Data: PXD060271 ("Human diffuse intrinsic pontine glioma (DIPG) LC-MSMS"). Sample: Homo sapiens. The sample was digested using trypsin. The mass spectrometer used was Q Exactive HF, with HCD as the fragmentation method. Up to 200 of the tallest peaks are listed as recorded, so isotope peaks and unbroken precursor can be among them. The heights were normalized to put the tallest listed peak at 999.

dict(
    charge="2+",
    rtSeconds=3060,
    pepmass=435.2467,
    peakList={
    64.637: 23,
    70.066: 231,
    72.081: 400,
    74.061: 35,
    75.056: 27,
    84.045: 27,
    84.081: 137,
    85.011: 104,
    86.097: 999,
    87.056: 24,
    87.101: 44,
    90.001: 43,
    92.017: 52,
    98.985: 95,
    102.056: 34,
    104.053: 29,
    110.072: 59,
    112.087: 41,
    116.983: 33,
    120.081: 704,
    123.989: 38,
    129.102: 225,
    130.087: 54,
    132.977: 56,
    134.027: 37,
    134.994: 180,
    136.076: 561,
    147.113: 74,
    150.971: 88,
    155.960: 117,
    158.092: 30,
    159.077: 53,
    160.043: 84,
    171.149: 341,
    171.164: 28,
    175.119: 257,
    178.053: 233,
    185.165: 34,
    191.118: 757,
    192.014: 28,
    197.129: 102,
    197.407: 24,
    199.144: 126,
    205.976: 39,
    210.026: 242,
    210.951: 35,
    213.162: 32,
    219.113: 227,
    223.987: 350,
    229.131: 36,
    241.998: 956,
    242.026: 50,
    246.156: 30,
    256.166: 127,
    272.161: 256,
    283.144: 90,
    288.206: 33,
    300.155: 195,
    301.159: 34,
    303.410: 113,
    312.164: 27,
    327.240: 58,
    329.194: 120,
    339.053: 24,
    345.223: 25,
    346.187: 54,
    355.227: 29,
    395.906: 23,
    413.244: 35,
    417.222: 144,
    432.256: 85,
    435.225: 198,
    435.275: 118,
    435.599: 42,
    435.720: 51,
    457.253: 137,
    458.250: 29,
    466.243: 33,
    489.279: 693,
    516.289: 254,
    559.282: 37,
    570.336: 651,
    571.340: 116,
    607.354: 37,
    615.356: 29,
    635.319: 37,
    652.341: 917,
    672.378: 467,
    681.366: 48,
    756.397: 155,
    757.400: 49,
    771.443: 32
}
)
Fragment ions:
175.119  y1
329.194  y3
457.253  y4
229.131  y4^2
570.336  y5
756.397  y6
300.155  b2
413.244  b3
158.092  y1-17
312.164  y3-17
272.161  a2
70.066  imm(P)
84.045  imm(Q-17)
86.097  imm(L/I)
112.087  imm(R-17)
87.101  imm(L/I)+i
301.159  b2+i
571.340  y5+i
757.400  y6+i
Possible sequences:
* LE(cam)LQGPR, 50%
* (cam)-LELQGPR, 40%
The peaks do not settle the modification site.
Observed mass: 868.479 Da